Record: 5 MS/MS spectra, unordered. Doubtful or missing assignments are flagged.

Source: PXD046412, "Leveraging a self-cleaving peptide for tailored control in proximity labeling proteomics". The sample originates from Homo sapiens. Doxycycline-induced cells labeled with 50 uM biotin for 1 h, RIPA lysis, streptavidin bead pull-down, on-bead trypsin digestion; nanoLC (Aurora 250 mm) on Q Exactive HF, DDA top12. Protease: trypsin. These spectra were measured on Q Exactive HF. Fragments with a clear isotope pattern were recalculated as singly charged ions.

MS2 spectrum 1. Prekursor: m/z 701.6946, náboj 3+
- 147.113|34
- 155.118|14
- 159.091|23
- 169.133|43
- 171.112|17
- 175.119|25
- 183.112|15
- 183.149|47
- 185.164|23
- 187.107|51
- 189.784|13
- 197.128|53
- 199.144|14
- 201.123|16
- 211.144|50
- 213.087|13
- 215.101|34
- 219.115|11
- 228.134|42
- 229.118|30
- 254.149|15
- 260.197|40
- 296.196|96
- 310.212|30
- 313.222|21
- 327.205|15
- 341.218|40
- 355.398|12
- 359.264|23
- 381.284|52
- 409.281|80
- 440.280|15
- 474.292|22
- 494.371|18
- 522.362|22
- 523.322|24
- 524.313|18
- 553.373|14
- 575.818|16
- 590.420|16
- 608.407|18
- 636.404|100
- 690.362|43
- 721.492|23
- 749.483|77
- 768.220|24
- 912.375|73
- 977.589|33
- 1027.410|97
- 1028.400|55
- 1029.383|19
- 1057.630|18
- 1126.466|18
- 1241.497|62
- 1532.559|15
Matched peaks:
| m/z | ion |
|---|---|
| 147.113 | y1 +K |
| 260.197 | y2 +I |
| 359.264 | y3 +V |
| 474.292 | y4 +D |
| 690.362 | y6 +SE |
| 912.375 | y7 +C[+119.0041] |
| 1027.410 | y8 +D |
| 1126.466 | y9 +V |
| 1241.497 | y10 +D |
| 211.144 | b2 +LP |
| 310.212 | b3 +V |
| 409.281 | b4 +V |
| 522.362 | b5 +I |
| 636.404 | b7 +GG |
| 749.483 | b8 +L |
| 977.589 | b10 +LD |
| 183.149 | a2 |
| 381.284 | a4 |
| 494.371 | a5 |
| 608.407 | a7 |
| 721.492 | a8 |
| 169.133 | internal-PV-CO |
| 171.112 | internal-IG |
| 187.107 | internal-DV-CO |
| 197.128 | internal-PV |
| 199.144 | internal-VV |
| 201.123 | internal-LD-CO |
| 215.101 | internal-DV |
| 228.134 | internal-IGG |
| 229.118 | internal-LD |
| 296.196 | internal-PVV |
| 341.218 | internal-IGGL |
| 523.322 | internal-PVVIGG |
Match: LPVVIGGLLDVDC[+119.0041]SEDVIK [tentative]
Precursor neutral mass: 2102.062 Da

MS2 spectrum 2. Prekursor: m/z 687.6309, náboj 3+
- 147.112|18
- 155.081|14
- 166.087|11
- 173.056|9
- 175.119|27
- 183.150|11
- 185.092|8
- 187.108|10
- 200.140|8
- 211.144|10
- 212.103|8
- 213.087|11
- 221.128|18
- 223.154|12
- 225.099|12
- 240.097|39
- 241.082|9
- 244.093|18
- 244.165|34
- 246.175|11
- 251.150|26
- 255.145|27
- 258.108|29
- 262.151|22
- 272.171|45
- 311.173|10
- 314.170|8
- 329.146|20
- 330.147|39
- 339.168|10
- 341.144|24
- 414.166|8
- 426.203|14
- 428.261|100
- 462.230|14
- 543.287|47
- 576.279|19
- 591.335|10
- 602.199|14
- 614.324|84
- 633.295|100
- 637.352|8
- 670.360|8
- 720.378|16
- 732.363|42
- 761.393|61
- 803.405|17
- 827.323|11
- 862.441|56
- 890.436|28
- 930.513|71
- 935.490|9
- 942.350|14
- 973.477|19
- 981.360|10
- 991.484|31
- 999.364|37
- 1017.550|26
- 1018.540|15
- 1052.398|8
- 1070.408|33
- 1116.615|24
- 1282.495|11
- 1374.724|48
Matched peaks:
| m/z | ion |
|---|---|
| 175.119 | y1 +R |
| 272.171 | y2 +P |
| 428.261 | y4 +GV |
| 543.287 | y5 +D |
| 614.324 | y6 +A |
| 761.393 | y7 +F |
| 862.441 | y8 +T |
| 991.484 | y9 +E |
| 251.150 | b2 +HL |
| 602.199 | b4 +C(cys)E |
| 827.323 | b7 +PGA |
| 414.166 | b7++ |
| 942.350 | b8 +D |
| 999.364 | b9 +G |
| 1070.408 | b10 +A |
| 255.145 | y2-NH3 |
| 973.477 | y9-H2O |
| 981.360 | b9-H2O |
| 1052.398 | b10-H2O |
| 223.154 | a2 |
| 155.081 | internal-PG |
| 173.056 | internal-DG |
| 240.097 | internal-GAE-H2O |
| 244.093 | internal-GAD |
| 258.108 | internal-GAE |
| 341.144 | internal-PGAD |
Match: HLC(cys)EPGADGAETFADGVPR [good]
Precursor mass error: -0.9 ppm
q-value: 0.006
Precursor neutral mass: 2059.871 Da
Order taken from the database: H1-L2, C3-E4, P5-A7, G16-V17

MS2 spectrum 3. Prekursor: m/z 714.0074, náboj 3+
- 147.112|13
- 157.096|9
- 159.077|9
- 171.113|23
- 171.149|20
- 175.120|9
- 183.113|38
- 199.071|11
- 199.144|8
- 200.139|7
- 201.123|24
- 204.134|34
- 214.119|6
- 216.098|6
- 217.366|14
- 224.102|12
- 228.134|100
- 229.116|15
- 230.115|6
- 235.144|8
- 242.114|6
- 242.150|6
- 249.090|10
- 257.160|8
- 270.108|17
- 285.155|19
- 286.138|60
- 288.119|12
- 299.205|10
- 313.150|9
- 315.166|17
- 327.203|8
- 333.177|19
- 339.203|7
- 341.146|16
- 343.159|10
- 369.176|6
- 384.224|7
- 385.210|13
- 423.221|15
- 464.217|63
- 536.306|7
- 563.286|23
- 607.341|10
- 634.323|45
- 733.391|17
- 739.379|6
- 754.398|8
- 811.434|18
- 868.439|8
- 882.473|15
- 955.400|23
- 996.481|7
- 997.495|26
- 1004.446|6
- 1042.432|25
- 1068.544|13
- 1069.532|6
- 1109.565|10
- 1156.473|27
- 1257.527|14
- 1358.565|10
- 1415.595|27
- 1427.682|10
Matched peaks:
| m/z | ion |
|---|---|
| 147.112 | y1 +K |
| 204.134 | y2 +G |
| 333.177 | y3 +E |
| 464.217 | y4 +M |
| 563.286 | y5 +V |
| 634.323 | y6 +A |
| 733.391 | y7 +V |
| 955.400 | y8 +C[+119.0041] |
| 1042.432 | y9 +S |
| 1156.473 | y10 +N |
| 1257.527 | y11 +T |
| 1358.565 | y12 +T |
| 1415.595 | y13 +G |
| 228.134 | b3 +GAV |
| 327.203 | b4 +V |
| 384.224 | b5 +G |
| 315.166 | y3-H2O |
| 200.139 | a3 |
| 299.205 | a4 |
| 157.096 | internal-VG |
| 159.077 | internal-GT |
| 171.113 | internal-AV |
| 171.149 | internal-VV-CO |
| 199.144 | internal-VV |
| 216.098 | internal-TN |
| 286.138 | internal-GID |
| 385.210 | internal-VGID |
Match: GAVVGIDLGTTNSC[+119.0041]VAVMEGK [tentative]
Precursor neutral mass: 2139.000 Da

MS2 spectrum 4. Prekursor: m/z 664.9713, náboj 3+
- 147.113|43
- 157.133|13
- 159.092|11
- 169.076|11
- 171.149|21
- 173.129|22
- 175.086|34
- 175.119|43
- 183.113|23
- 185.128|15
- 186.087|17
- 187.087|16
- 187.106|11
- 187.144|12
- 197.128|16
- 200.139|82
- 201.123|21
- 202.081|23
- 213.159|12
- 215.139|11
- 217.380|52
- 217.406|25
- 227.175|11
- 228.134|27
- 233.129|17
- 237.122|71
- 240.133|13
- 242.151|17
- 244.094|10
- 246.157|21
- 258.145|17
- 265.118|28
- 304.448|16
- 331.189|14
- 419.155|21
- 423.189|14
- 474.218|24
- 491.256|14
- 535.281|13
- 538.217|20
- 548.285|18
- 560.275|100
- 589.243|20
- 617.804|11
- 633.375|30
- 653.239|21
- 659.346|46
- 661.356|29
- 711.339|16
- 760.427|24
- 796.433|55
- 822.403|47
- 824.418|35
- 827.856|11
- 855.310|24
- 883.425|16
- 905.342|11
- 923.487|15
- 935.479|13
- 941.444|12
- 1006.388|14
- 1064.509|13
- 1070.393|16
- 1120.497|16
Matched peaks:
| m/z | ion |
|---|---|
| 147.113 | y1 +K |
| 423.189 | y3 +M(ox)E |
| 538.217 | y4 +D |
| 653.239 | y5 +D |
| 855.310 | y6 +W(ox) |
| 1070.393 | y8 +TN |
| 923.487 | b8 |
| 258.145 | y2-H2O |
| 474.218 | y4-CH4SO |
| 589.243 | y5-CH4SO |
| 419.155 | y6-H2O++ |
| 233.129 | a2 |
| 159.092 | immonium W |
Match: YPIEHGIITNW(ox)DDM(ox)EK [tentative]
Precursor neutral mass: 1991.892 Da

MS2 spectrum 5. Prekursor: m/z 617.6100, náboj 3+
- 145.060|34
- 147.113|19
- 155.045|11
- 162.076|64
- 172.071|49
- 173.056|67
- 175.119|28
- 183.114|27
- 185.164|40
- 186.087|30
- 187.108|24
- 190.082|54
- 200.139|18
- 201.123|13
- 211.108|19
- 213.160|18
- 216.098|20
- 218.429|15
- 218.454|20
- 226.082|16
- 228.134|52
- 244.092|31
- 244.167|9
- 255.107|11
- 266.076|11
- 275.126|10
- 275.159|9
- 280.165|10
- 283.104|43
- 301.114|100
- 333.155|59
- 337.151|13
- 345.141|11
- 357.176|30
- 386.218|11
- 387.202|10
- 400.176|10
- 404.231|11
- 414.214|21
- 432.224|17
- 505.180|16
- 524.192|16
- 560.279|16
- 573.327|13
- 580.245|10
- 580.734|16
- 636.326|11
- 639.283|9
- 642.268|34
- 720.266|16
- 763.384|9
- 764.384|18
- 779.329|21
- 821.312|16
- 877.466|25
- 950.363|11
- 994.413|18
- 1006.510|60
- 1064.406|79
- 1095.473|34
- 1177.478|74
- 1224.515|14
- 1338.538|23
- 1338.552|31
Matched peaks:
| m/z | ion |
|---|---|
| 162.076 | y1 +E(me) |
| 275.159 | y2 +L |
| 642.268 | y5 +HDD |
| 779.329 | y6 +H |
| 994.413 | y8 +SQ |
| 1095.473 | y9 +T |
| 1224.515 | y10 +E |
| 1338.552 | y11 +N |
| 173.056 | b2 +DG |
| 301.114 | b3 +Q |
| 400.176 | b4 +V |
| 155.045 | b2-H2O |
| 283.104 | b3-H2O |
| 145.060 | a2 |
| 345.141 | internal-NET |
| 357.176 | internal-INE |
| 505.180 | internal-HHDD |
Match: DGQVINETSQHHDDLE(me) [good]
Precursor mass error: +0.2 ppm
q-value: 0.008
Protein match: Vimentin (VIM, P08670)
Position in protein: 451-466
Precursor neutral mass: 1849.808 Da
Order taken from the database: D1-G2, S9-Q10, H12-D14